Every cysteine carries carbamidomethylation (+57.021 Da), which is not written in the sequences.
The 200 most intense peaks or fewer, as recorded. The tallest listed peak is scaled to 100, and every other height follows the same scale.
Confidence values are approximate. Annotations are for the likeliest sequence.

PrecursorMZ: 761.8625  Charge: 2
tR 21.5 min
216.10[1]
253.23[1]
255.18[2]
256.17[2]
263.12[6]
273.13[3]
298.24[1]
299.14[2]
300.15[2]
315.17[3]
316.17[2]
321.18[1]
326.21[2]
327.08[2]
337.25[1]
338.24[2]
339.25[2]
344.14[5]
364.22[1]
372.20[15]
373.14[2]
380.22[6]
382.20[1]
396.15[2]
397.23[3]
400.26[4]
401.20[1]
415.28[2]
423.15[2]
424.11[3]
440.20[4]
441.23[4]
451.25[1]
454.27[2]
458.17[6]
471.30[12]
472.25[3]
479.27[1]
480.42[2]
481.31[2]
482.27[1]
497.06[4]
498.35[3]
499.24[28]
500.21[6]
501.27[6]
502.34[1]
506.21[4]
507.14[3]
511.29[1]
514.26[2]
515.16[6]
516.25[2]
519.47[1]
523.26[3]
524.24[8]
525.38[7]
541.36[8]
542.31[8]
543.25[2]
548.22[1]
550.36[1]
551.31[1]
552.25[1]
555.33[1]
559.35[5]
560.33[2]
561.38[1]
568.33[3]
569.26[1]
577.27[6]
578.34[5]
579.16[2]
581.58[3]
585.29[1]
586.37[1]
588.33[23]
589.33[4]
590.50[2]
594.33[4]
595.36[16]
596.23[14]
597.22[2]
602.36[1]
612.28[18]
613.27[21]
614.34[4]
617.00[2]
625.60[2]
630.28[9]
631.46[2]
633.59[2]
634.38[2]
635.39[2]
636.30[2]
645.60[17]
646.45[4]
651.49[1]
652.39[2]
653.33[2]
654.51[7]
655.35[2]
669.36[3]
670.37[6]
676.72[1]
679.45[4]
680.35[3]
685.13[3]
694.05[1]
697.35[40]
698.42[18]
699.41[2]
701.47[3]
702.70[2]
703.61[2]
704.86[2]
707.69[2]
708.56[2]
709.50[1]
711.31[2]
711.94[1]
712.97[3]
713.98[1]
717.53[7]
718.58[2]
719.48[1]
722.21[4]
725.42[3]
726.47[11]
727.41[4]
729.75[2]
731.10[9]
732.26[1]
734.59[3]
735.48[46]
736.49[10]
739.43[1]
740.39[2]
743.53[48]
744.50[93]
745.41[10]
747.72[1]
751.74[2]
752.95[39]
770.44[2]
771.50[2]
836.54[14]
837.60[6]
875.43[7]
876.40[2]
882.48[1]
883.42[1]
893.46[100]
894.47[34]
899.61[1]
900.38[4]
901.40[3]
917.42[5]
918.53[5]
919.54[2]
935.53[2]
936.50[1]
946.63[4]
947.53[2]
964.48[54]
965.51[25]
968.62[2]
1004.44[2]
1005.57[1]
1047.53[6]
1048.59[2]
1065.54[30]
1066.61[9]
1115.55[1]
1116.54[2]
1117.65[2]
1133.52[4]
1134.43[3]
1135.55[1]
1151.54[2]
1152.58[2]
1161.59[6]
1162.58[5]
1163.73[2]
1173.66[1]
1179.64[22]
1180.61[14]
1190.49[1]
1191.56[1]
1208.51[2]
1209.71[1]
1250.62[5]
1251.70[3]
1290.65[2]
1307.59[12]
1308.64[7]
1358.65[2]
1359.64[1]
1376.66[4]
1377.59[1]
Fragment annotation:
315.17,y3+
372.20,y4+
501.27,y5+
588.33,y6+
735.48,y7+
836.54,y8+
893.46,y9+
964.48,y10+
1065.54,y11+
1179.64,y12+
1250.62,y13+
1307.59,y14+
273.13,b3+
344.14,b4+
458.17,b5+
559.35,b6+
630.28,b7+
935.53,b10+
1151.54,b12+
1376.66,b15+
875.43,y9-H2O+
1047.53,y11-H2O+
1161.59,y12-H2O+
1290.65,y14-NH3+
255.18,b3-H2O+
326.21,b4-H2O+
440.20,b5-H2O+
542.31,b6-NH3+
612.28,b7-H2O+
613.27,b7-NH3+
669.36,b8-H2O+
670.37,b8-NH3+
770.44,b9-H2O+
917.42,b10-H2O+
1004.44,b11-H2O+
1133.52,b12-H2O+
752.95,precursor-H2O++
373.14,y4+ isotope
502.34,y5+ isotope
543.25,b6-NH3+ isotope
560.33,b6+ isotope
589.33,y6+ isotope
614.34,b7-NH3+ isotope
631.46,b7+ isotope
736.49,y7+ isotope
837.60,y8+ isotope
894.47,y9+ isotope
936.50,b10+ isotope
965.51,y10+ isotope
1005.57,b11-H2O+ isotope
1048.59,y11-H2O+ isotope
1066.61,y11+ isotope
1152.58,b12+ isotope
1180.61,y12+ isotope
1251.70,y13+ isotope
1308.64,y14+ isotope
1377.59,b15+ isotope
Best match: TNGANTAGTFSEGPAK (prob. 0.99)
Modifications: none
Calculated monoisotopic mass: 1521.7059 Da
Precursor error: +3.0 ppm
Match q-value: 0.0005
Protein: Uncharacterized protein Rv2203 (Rv2203, P9WLI7)
Measured neutral mass: 1521.710 Da
Stretches of unproven order: T1-N2, P14-A15

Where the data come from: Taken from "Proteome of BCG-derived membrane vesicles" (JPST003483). This sample is of Mycobacterium tuberculosis variant bovis BCG origin. Sample details: strain: BCG; material: membrane vesicles; extract: SDS-PAGE in-gel tryptic digest. The digesting enzyme was trypsin. Data acquired on LTQ Orbitrap Velos Pro. MS2 resolution: low (0.5 m/z tolerance).